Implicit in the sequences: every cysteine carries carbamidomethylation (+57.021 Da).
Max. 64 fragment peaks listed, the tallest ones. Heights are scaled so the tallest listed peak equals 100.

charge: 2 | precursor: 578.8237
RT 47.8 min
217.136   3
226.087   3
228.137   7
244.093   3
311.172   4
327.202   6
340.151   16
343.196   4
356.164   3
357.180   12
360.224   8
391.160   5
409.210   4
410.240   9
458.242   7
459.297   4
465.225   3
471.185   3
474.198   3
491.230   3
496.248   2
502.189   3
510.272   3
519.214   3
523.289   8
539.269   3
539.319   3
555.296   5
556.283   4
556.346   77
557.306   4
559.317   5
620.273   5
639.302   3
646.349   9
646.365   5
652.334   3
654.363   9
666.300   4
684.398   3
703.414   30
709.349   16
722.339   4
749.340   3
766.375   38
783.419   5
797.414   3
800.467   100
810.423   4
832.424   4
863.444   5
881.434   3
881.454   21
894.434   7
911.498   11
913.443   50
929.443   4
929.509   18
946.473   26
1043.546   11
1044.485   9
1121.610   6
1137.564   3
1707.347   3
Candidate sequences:
  LNEPFPVNVK	99%
Calculated mass: 1155.6288 Da
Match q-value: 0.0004
Observed mass: 1155.633 Da
Order not shown by the fragments: N8-K10
Peaks accounted for: {"800.467": "y_7", "556.346": "y_5", "703.414": "y_6", "929.509": "y_8", "340.151": "b_3-NH3", "357.180": "b_3", "911.498": "y_8-H2O", "1043.546": "y_9", "654.363": "int PFPVNV", "410.240": "int PVNV", "360.224": "y_3", "458.242": "int FPVN", "894.434": "b_8-NH3", "228.137": "b_2", "555.296": "int PFPVN", "311.172": "int PVN", "459.297": "y_4", "343.196": "y_3-NH3", "244.093": "int NE", "539.319": "y_5-NH3", "797.414": "b_7"}

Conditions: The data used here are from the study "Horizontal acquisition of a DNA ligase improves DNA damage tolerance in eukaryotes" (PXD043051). Derived from Adineta vaga. Protein cleavage by trypsin. Instrument of acquisition: timsTOF Pro.